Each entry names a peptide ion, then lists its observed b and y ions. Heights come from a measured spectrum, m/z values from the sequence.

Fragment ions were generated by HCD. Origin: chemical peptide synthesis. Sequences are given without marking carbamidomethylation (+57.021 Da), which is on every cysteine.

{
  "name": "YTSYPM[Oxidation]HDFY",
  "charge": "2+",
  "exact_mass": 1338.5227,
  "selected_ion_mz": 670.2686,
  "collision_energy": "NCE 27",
  "mass": [182.081, 265.118, 329.150, 352.150, 413.165, 494.697, 506.197, 515.214, 581.235, 728.271, 825.324, 988.387, 1075.419, 1158.456, 1176.467],
  "ab": [17, 39, 6, 7, 9, 4, 2, 2, 27, 4, 100, 17, 45, 7, 15],
  "ion": ["y1", "b2", "y2", "b3", "y6++", "y7++", "b8++", "b4", "y4", "y5", "y6", "y7", "y8", "b9", "y9"]
}

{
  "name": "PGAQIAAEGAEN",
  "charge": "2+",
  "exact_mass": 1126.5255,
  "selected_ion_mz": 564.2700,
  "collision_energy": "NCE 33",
  "mass": [133.061, 155.081, 226.119, 262.103, 333.140, 354.177, 390.162, 467.261, 519.205, 538.298, 590.242, 609.336, 661.279, 738.378, 795.400, 866.437, 995.479],
  "ab": [100, 6, 12, 17, 2, 54, 5, 33, 4, 27, 3, 22, 3, 15, 21, 14, 9],
  "ion": ["y1", "b2", "b3", "y2", "y3", "b4", "y4", "b5", "y5", "b6", "y6", "b7", "y7", "b8", "b9", "b10", "b11"]
}

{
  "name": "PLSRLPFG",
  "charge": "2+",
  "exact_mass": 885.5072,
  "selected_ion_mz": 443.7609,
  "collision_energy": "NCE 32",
  "mass": [211.144, 223.108, 227.642, 284.184, 320.160, 332.711, 406.245, 433.245, 454.277, 567.361, 589.346, 676.378, 789.462],
  "ab": [8, 3, 4, 15, 17, 11, 2, 3, 12, 20, 3, 100, 91],
  "ion": ["b2", "y2", "b4++", "b5++", "y3", "b6++", "b7++", "y4", "b4", "b5", "y5", "y6", "y7"]
}

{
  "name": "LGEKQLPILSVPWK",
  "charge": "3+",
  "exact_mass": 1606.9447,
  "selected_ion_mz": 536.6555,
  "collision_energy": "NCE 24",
  "mass": [147.113, 171.113, 333.192, 335.200, 365.218, 383.727, 430.245, 440.269, 470.287, 496.811, 526.829, 529.313, 540.327, 556.309, 616.345, 638.387, 669.393, 719.427, 729.429, 731.427, 747.938, 766.446, 842.513, 879.530, 939.566, 992.614],
  "ab": [2, 2, 2, 8, 14, 89, 57, 26, 44, 12, 2, 16, 6, 13, 81, 2, 67, 2, 100, 6, 14, 4, 21, 49, 20, 2],
  "ion": ["y1", "b2", "y2", "b6++", "y6++", "b7++", "y3", "b8++", "y8++", "b9++", "y9++", "y4", "b10++", "b5", "y5", "b12++", "b6", "y12++", "y6", "b13++", "y13++", "b7", "y7", "b8", "y8", "b9"]
}

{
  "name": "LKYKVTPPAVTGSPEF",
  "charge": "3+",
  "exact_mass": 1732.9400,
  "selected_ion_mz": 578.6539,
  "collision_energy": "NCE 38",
  "mass": [166.086, 242.186, 295.129, 392.182, 405.250, 415.760, 464.287, 499.805, 533.345, 549.340, 599.863, 628.374, 632.413, 671.890, 733.461, 830.513, 998.603, 1097.672, 1198.719, 1342.773],
  "ab": [100, 11, 3, 20, 5, 4, 5, 21, 2, 10, 4, 5, 4, 4, 12, 3, 15, 9, 1, 2],
  "ion": ["y1", "b2", "y2", "y3", "b3", "b7++", "b8++", "b9++", "b4", "b10++", "b11++", "b12++", "b5", "b13++", "b6", "b7", "b9", "b10", "b11", "b13"]
}

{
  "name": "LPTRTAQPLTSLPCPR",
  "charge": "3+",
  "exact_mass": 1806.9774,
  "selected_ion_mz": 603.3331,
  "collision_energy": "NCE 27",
  "mass": [211.144, 265.131, 272.172, 312.192, 321.673, 384.722, 432.202, 433.248, 489.790, 520.781, 529.255, 540.314, 583.830, 640.378, 642.339, 729.371, 768.436, 799.428, 830.419, 847.954, 865.489, 943.503, 978.573, 1040.556, 1166.653, 1279.737],
  "ab": [10, 12, 3, 6, 2, 22, 2, 29, 15, 14, 100, 11, 5, 7, 9, 29, 51, 5, 54, 9, 1, 4, 5, 8, 2, 1],
  "ion": ["b2", "y4++", "y2", "b3", "y5++", "b7++", "y3", "b8++", "b9++", "y9++", "y4", "b10++", "b11++", "b6", "y5", "y6", "b7", "y14++", "y7", "y15++", "b8", "y8", "b9", "y9", "b11", "b12"]
}

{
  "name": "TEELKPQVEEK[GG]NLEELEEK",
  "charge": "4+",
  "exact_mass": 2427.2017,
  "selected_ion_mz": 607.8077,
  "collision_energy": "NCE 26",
  "mass": [147.113, 203.103, 231.098, 276.155, 360.140, 405.198, 445.229, 473.224, 502.251, 518.282, 551.621, 601.319, 609.971, 623.320, 647.325, 652.669, 687.841, 690.364, 713.365, 733.378, 752.362, 770.386, 776.367, 801.896, 826.430, 889.451, 914.452, 925.499, 955.971, 978.500, 1003.494],
  "ab": [6, 62, 63, 13, 11, 6, 4, 3, 2, 9, 6, 3, 5, 6, 24, 8, 5, 24, 5, 100, 6, 13, 65, 4, 3, 19, 30, 3, 3, 2, 16],
  "ion": ["y1", "y3++", "b2", "y2", "b3", "y3", "y7++", "b4", "y8++", "y4", "b13+++", "b5", "y14+++", "y9++", "y5", "y15+++", "y10++", "y16+++", "b11++", "y17+++", "y11++", "b12++", "y6", "y12++", "b7", "y7", "y14++", "b8", "b15++", "y15++", "y8"]
}

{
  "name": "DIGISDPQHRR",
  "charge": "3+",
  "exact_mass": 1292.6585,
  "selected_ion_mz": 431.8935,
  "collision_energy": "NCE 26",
  "mass": [175.119, 229.118, 286.140, 347.199, 448.228, 504.770, 533.281],
  "ab": [1, 6, 3, 32, 10, 5, 100],
  "ion": ["y1", "b2", "b3", "y5++", "y7++", "y8++", "y9++"]
}

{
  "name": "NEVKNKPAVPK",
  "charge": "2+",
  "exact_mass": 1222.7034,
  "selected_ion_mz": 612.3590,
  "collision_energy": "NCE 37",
  "mass": [147.113, 244.093, 244.166, 343.161, 343.234, 414.271, 441.282, 471.256, 490.816, 511.324, 585.299, 639.419, 713.394, 753.462, 881.557, 980.552],
  "ab": [18, 39, 100, 15, 3, 1, 3, 1, 4, 13, 6, 8, 3, 9, 9, 12],
  "ion": ["y1", "b2", "y2", "b3", "y3", "y4", "y8++", "b4", "y9++", "y5", "b5", "y6", "b6", "y7", "y8", "b9"]
}

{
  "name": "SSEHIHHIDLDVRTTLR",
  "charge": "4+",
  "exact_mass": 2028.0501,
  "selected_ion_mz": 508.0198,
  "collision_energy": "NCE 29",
  "mass": [175.071, 175.119, 373.238, 414.691, 441.173, 446.921, 471.233, 487.293, 492.607, 528.747, 530.302, 544.807, 554.257, 575.988, 585.289, 601.349, 619.003, 642.802, 648.013, 669.878, 691.316, 738.408, 828.375],
  "ab": [1, 3, 100, 6, 3, 8, 3, 5, 3, 6, 2, 10, 4, 7, 2, 11, 8, 42, 5, 6, 6, 5, 2],
  "ion": ["b2", "y1", "y6++", "b7++", "b4", "y11+++", "b8++", "y8++", "y12+++", "b9++", "y13+++", "y9++", "b5", "y14+++", "b10++", "y10++", "y15+++", "b11++", "y16+++", "y11++", "b6", "y12++", "b7"]
}